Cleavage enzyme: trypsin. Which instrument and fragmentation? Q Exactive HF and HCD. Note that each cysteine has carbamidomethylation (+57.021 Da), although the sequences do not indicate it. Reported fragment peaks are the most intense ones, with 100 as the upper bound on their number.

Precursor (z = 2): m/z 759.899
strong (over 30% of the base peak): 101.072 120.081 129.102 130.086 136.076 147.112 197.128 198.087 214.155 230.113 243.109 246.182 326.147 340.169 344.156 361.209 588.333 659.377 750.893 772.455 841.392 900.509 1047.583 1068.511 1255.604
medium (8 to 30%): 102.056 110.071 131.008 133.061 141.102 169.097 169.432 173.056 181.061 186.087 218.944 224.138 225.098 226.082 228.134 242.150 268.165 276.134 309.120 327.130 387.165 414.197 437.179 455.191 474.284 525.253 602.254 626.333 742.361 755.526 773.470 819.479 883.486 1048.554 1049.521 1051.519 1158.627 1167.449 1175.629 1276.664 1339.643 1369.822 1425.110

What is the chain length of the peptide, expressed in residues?
Its length is 13 residues.

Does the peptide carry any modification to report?
No reportable modification.

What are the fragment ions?
y1 +K (147.112), y2 +V (246.182), y3 +D (361.209), y4 +L (474.284), y5 +N (588.333), y6 +A (659.377), y7 +I (772.455), y8 +Q (900.509), y9 +F (1047.583), y10 +Q (1175.629), y11 +T (1276.664), b2 +QN (243.109), b3 +T (344.156), y1-H2O (129.102), y1-NH3 (130.086), y8-NH3 (883.486), y10-NH3 (1158.627), b2-H2O (225.098), b2-NH3 (226.082), b3-H2O (326.147), b3-NH3 (327.130), b4-NH3 (455.191), b5-NH3 (602.254), b11-H2O (1255.604), a1 (101.072), p-H2O^2 (750.893), internal-AN (186.087), internal-QI-CO (214.155), internal-NL (228.134), internal-TQ (230.113), internal-QI (242.150), internal-QF (276.134), internal-ANLD (414.197), immonium F (120.081)

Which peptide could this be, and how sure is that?
QNTQFQIANLDVK
Match probability: 99%
Also possible: -

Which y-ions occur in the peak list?
y1, y2, y3, y4, y5, y6, y7, y8, y9, y10 and y11.

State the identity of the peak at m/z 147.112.
m/z 147.112 is identified as y1, representing the last residue (K), charge 1+.

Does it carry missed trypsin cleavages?
None were missed.

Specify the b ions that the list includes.
b2 and b3.